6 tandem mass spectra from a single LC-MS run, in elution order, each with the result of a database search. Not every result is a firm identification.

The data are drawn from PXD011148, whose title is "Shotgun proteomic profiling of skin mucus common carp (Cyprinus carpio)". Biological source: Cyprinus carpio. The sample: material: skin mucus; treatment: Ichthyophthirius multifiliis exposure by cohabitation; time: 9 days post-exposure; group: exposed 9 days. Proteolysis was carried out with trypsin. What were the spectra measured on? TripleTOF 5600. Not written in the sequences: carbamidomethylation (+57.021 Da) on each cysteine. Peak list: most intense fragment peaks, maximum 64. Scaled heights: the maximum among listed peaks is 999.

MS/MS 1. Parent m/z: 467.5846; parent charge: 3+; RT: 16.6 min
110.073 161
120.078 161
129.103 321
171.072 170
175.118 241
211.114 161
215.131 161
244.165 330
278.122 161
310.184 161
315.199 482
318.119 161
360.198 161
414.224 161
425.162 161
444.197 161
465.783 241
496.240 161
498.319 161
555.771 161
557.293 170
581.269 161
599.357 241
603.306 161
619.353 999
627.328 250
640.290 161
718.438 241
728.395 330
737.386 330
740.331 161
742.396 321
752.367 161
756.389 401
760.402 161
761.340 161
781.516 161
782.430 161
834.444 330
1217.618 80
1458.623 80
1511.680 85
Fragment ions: none made
Call: no confident match
Neutral mass: 1399.732 Da

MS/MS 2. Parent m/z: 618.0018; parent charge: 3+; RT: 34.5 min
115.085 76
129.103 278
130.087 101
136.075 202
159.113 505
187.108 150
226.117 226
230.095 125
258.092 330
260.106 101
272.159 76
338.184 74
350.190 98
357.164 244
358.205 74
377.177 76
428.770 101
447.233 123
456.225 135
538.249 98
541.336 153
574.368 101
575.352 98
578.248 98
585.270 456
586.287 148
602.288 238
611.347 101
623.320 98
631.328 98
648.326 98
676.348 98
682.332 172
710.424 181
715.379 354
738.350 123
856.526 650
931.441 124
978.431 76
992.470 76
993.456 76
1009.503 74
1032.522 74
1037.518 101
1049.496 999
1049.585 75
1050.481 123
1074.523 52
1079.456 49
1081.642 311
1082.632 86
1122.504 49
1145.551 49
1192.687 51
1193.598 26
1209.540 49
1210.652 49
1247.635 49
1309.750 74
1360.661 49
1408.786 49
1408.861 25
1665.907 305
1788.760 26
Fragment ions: {"y9": 856.53, "y9^2": 428.77, "y11": 1081.64, "y13": 1309.75, "y16": 1665.91, "b2": 187.11, "y1-H2O": 129.10, "y1-NH3": 130.09, "y12-H2O": 1192.69, "a2": 159.11, "ASL internal": 272.16, "PCVVE internal": 585.27}
Call: SVPCVVEPQPGKGASLVK 0.60
Neutral mass: 1850.984 Da

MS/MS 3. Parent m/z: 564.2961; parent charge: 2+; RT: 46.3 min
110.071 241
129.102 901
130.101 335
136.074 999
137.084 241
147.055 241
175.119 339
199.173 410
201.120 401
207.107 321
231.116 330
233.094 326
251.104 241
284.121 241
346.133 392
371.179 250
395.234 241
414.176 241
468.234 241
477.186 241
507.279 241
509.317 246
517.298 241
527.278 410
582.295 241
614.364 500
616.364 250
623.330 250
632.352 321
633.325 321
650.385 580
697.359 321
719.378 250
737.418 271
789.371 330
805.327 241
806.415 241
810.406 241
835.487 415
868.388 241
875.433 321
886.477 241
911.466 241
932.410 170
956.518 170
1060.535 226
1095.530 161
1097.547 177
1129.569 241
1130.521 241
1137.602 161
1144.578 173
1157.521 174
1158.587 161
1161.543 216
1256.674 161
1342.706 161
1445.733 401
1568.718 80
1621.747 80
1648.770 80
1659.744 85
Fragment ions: none made
Call: unidentified
Neutral mass: 1126.578 Da

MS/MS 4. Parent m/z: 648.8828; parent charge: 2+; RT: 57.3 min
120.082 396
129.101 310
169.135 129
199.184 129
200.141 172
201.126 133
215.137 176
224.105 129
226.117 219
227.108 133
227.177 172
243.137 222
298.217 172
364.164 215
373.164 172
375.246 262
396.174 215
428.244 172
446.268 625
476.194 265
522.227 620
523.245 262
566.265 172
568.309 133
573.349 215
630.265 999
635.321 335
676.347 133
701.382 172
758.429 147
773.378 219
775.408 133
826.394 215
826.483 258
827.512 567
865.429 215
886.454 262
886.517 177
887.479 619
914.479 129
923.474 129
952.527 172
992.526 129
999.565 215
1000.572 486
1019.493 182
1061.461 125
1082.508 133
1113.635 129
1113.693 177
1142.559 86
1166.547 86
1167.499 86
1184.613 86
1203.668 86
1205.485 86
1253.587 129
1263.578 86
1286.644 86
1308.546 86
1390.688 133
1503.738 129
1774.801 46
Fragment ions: none made
Call: unassigned
Neutral mass: 1295.751 Da

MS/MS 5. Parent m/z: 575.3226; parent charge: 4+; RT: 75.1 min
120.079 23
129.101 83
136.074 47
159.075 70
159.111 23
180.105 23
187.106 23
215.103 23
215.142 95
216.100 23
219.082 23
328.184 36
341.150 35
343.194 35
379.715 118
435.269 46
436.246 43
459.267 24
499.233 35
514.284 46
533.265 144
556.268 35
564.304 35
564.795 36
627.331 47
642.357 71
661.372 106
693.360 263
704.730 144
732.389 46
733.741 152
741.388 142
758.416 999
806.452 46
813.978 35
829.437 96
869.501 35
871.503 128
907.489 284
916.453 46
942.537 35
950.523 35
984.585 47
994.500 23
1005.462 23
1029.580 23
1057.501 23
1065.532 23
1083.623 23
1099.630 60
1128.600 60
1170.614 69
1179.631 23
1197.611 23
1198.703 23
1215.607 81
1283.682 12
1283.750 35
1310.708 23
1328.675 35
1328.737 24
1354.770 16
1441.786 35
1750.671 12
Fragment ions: none made
Call: not identified
Neutral mass: 2297.261 Da

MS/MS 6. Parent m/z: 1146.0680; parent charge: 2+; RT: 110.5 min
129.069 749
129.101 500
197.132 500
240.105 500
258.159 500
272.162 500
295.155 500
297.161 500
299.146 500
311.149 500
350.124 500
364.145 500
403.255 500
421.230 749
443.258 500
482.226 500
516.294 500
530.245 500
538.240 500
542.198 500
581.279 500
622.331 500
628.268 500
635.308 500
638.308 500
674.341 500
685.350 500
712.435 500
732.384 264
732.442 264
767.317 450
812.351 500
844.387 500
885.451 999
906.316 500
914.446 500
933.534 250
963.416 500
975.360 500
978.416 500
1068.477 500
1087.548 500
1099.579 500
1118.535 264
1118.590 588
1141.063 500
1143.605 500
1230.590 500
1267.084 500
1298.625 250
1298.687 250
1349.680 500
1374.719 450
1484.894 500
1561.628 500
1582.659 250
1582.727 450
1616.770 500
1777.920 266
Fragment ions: none made
Call: no reliable match
Neutral mass: 2290.121 Da